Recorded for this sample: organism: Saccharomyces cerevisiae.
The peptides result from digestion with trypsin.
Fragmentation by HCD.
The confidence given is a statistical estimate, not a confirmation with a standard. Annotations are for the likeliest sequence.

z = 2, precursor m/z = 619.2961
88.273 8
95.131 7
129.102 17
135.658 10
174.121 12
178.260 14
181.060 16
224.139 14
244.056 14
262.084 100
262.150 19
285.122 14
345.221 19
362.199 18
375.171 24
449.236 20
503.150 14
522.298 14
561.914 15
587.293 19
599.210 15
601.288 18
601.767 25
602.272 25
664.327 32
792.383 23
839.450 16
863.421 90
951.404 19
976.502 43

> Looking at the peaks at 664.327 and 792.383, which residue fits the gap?
The residue mass of glutamine (Q) is 128.059, which matches the gap of 128.056.

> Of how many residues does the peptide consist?
Length: 12 residues.

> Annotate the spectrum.
362.199	y4
449.236	y5
664.327	y7
792.383	y8
863.421	y9
976.502	y10
262.084	b2
375.171	b3
129.102	y1-H2O
587.293	precursor-CH4SO^2+

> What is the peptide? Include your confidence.
NM[+15.9949]IAQSQSGTGK
Est. probability: 99%
Competing matches: none found

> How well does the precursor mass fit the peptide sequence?
The computed m/z is 619.2957; the error is therefore +0.6 ppm.

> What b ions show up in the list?
b2 and b3.

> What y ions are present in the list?
y4, y5, y7, y8, y9 and y10.